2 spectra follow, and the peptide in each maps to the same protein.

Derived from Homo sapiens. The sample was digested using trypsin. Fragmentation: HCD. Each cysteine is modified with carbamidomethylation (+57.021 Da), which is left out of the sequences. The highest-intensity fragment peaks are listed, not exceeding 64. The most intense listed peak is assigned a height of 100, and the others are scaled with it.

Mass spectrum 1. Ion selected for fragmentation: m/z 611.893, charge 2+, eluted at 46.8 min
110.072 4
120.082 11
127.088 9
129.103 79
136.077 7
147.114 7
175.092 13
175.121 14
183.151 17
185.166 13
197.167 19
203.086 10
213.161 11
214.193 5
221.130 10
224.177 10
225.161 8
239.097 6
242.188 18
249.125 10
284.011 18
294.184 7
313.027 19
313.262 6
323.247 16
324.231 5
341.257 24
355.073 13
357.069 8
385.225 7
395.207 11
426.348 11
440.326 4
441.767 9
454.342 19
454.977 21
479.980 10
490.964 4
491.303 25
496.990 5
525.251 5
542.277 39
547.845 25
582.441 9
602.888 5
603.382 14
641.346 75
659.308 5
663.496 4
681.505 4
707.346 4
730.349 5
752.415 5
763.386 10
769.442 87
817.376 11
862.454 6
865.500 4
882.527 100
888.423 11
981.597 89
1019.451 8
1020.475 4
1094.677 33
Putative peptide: KLVLKVFGYR, probability 99%
Peak labels:
- 120.082: F immonium
- 136.077: Y immonium
- 175.121: y1
- 185.166: int(LV-CO)
- 213.161: int(LV)
- 214.193: a2
- 224.177: b2-H2O
- 225.161: b2-NH3
- 242.188: b2
- 313.262: a3
- 323.247: b3-H2O
- 324.231: b3-NH3
- 341.257: b3
- 385.225: y6++
- 395.207: y3
- 426.348: a4
- 440.326: int(VLKV)
- 441.767: y7++
- 454.342: b4
- 491.303: y8++
- 525.251: y4-NH3
- 542.277: y4
- 547.845: y9++
- 582.441: b5
- 602.888: parent-H2O++
- 603.382: parent-NH3++
- 641.346: y5
- 663.496: b6-H2O
- 681.505: b6
- 752.415: y6-NH3
- 769.442: y6
- 865.500: y7-NH3
- 882.527: y7
- 981.597: y8
- 1094.677: y9

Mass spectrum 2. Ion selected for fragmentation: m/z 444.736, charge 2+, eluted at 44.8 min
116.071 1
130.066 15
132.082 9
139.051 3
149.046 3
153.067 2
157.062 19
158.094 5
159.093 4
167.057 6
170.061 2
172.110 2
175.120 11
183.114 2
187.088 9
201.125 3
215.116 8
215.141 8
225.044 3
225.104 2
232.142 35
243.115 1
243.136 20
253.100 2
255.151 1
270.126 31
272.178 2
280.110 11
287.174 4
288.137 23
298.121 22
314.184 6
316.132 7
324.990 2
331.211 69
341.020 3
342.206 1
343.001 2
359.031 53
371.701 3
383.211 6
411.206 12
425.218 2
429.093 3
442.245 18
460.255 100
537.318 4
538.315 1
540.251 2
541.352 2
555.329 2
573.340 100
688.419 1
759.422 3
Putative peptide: EWLEVGR, probability 99%
Peak labels:
- 158.094: y1-NH3
- 159.093: W immonium
- 175.120: y1
- 215.116: y2-NH3
- 215.141: int(LE-CO)
- 232.142: y2
- 243.136: int(LE)
- 287.174: y5++
- 288.137: a2
- 298.121: b2-H2O
- 314.184: y3-NH3
- 316.132: b2
- 331.211: y3
- 342.206: int(LEV)
- 371.701: y6-NH3++
- 411.206: b3-H2O
- 442.245: y4-H2O
- 460.255: y4
- 540.251: b4-H2O
- 555.329: y5-H2O
- 573.340: y5
- 759.422: y6

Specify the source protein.
7-alpha-hydroxycholest-4-en-3-one 12-alpha-hydroxylase (CYP8B1, Q9UNU6).

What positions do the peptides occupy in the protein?
KLVLKVFGYR (105-114), EWLEVGR (225-231).

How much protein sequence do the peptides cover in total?
Coverage 3% (17/501 residues).